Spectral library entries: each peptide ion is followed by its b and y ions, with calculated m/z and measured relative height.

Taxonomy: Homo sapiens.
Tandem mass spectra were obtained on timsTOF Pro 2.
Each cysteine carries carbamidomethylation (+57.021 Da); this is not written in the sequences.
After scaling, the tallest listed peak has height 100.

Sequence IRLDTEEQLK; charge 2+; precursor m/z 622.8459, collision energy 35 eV
- 260.197, 76 y2
- 388.255, 86 y3
- 498.303, 75 b4
- 517.298, 29 y4
- 599.351, 48 b5
- 728.394, 29 b6
- 747.388, 42 y6
- 857.436, 68 b7
- 975.499, 47 y8
- 985.495, 100 b8
- 1098.579, 26 b9

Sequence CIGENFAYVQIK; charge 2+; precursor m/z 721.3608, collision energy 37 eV
- 260.197, 57 y2
- 274.122, 20 b2
- 331.143, 100 b3
- 388.255, 79 y3
- 460.186, 61 b4
- 487.324, 75 y4
- 574.229, 43 b5
- 650.387, 23 y5
- 721.424, 75 y6
- 792.334, 56 b7
- 868.493, 65 y7
- 982.536, 96 y8
- 1111.578, 76 y9
- 1168.600, 58 y10

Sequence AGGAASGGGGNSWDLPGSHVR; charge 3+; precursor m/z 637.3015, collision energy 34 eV
- 326.680, 100 y6^2
- 498.278, 22 y4
- 555.300, 61 y5
- 652.353, 40 y6
- 748.355, 65 y15^2
- 757.322, 40 b11
- 765.437, 39 y7
- 791.871, 17 y16^2
- 827.390, 45 y17^2
- 880.464, 44 y8
- 1066.543, 37 y9
- 1145.461, 28 b14
- 1153.575, 47 y10
- 1267.618, 7 y11

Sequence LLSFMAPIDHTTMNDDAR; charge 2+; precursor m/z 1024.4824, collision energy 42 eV
- 361.183, 100 y3
- 590.253, 23 y5
- 663.353, 50 b6
- 822.341, 30 y7
- 988.517, 45 b9
- 1060.448, 36 y9
- 1175.475, 10 y10

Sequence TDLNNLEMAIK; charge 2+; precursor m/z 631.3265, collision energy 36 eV
- 331.234, 97 y3
- 462.274, 47 y4
- 591.317, 85 y5
- 671.336, 80 b6
- 704.401, 77 y6
- 818.444, 82 y7
- 932.487, 100 y8
- 1002.456, 38 b9
- 1045.571, 14 y9
- 1160.598, 71 y10

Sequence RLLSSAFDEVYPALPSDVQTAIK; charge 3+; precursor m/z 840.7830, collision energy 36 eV
- 479.764, 100 y9^2
- 510.261, 68 b9^2
- 536.306, 74 y10^2
- 620.351, 93 y12^2
- 628.378, 49 b6
- 641.327, 78 b11^2
- 689.854, 58 b12^2
- 701.882, 52 y13^2
- 775.446, 70 b7
- 958.520, 49 y9
- 1019.516, 20 b9
- 1071.604, 30 y10
- 1118.584, 21 b10
- 1142.642, 62 y11
- 1239.694, 24 y12
- 1281.647, 60 b11

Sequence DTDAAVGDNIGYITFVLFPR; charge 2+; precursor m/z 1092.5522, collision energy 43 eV
- 272.172, 50 y2
- 332.109, 29 b3
- 403.146, 37 b4
- 419.240, 35 y3
- 474.183, 63 b5
- 532.324, 100 y4
- 573.251, 56 b6
- 630.273, 18 b7
- 631.393, 53 y5
- 859.343, 27 b9
- 879.509, 24 y7
- 972.427, 70 b10
- 992.593, 20 y8
- 1192.512, 46 b12
- 1212.678, 14 y10
- 1305.596, 39 b13
- 1554.832, 62 y13
- 1611.853, 30 y14

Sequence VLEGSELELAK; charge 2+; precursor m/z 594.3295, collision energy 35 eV
- 213.160, 30 b2
- 331.234, 24 y3
- 342.202, 26 b3
- 460.277, 29 y4
- 573.361, 34 y5
- 615.298, 29 b6
- 702.403, 34 y6
- 789.435, 32 y7
- 846.457, 100 y8
- 857.425, 16 b8
- 975.499, 86 y9
- 1088.583, 23 y10

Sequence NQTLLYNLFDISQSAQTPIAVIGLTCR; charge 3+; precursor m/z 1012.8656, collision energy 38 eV
- 436.197, 35 y3
- 457.241, 71 b4
- 550.318, 76 y10^2
- 570.325, 58 b5
- 606.303, 100 y5
- 664.871, 69 y12^2
- 719.387, 45 y6
- 733.388, 48 b6
- 818.455, 27 y7
- 847.431, 48 b7
- 889.492, 40 y8
- 1099.629, 51 y10
- 1222.610, 11 b10

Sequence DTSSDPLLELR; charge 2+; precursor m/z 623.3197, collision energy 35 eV
- 288.203, 22 y2
- 391.146, 49 b4
- 417.246, 43 y3
- 506.173, 46 b5
- 530.330, 66 y4
- 643.414, 41 y5
- 716.310, 42 b7
- 740.466, 100 y6
- 855.493, 36 y7
- 942.525, 14 y8
- 1029.557, 26 y9

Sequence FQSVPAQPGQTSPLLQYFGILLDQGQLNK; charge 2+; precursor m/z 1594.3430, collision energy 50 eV
- 363.166, 88 b3
- 559.320, 18 y5
- 687.378, 100 y6
- 758.383, 94 b7
- 1040.516, 47 b10